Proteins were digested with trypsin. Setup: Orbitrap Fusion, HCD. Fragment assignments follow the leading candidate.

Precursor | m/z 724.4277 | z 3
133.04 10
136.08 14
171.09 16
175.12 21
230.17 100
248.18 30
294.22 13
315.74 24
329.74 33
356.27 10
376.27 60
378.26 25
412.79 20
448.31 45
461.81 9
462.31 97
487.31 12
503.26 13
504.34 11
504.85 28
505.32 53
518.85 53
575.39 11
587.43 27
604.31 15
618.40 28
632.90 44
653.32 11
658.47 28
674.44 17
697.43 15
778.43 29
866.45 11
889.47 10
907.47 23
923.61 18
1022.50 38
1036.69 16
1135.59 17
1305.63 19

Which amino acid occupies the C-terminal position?
Residue: lysine (K).

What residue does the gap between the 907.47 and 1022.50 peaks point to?
The peaks are 115.03 apart, matching aspartate (D) with residue mass 115.03.

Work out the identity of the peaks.
376.27: y_1, 505.32: y_2, 618.40: y_3, 778.43: y_4, 907.47: y_5, 1022.50: y_6, 1135.59: y_7, 587.43: b_1, 294.22: b_1²⁺, 658.47: b_2, 329.74: b_2²⁺, 378.26: b_3²⁺, 923.61: b_5, 462.31: b_5²⁺, 1036.69: b_6, 518.85: b_6²⁺, 575.39: b_7²⁺, 632.90: b_8²⁺, 697.43: b_9²⁺, 487.31: y_2-H2O, 889.47: y_5-H2O, 133.04: imm. C(cam), 230.17: whole tag

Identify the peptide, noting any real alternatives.
[TMT6plex]-K[TMT6plex]APPALIDEC[Carbamidomethyl]IEK[TMT6plex] [99%]

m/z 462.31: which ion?
The ion at m/z 462.31 is b_5²⁺, corresponding to the first 5 residues (KAPPA), charge 2+.